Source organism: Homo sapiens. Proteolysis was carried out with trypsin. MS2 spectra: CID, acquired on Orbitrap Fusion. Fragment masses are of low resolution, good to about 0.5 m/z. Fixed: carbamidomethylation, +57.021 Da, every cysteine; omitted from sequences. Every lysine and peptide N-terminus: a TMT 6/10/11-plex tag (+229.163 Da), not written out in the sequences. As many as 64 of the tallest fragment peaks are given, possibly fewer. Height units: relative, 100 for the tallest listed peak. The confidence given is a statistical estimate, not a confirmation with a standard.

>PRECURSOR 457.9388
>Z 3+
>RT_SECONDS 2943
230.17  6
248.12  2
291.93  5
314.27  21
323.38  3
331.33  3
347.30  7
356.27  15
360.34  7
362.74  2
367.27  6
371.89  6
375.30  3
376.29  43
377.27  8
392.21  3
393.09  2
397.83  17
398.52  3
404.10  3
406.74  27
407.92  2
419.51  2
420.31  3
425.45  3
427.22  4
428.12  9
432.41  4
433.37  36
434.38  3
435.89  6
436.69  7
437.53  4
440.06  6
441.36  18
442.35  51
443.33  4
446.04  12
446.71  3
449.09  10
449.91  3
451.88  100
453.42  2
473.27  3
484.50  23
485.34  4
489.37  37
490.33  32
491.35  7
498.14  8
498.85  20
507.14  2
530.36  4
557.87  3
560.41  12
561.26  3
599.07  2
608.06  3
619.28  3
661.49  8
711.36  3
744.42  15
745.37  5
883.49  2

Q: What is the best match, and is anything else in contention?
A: HQSETALK (very strong, 99%)

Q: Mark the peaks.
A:
376.29  y(1)
489.37  y(2)
560.41  y(3)
661.49  y(4)
331.33  y(4)²⁺
367.27  b(1)
711.36  b(4)
356.27  b(4)²⁺
406.74  b(5)²⁺
883.49  b(6)
442.35  b(6)²⁺
498.85  b(7)²⁺
397.83  b(5)-H2O²⁺
433.37  b(6)-H2O²⁺
451.88  parent-H2O³⁺
377.27  y(1) isotope
561.26  y(3) isotope

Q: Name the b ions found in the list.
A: b1, b4, b5, b6 and b7.

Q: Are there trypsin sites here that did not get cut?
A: None were missed.

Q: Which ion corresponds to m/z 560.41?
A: m/z 560.41: y(3), the last 3 residues (ALK), charge 1+.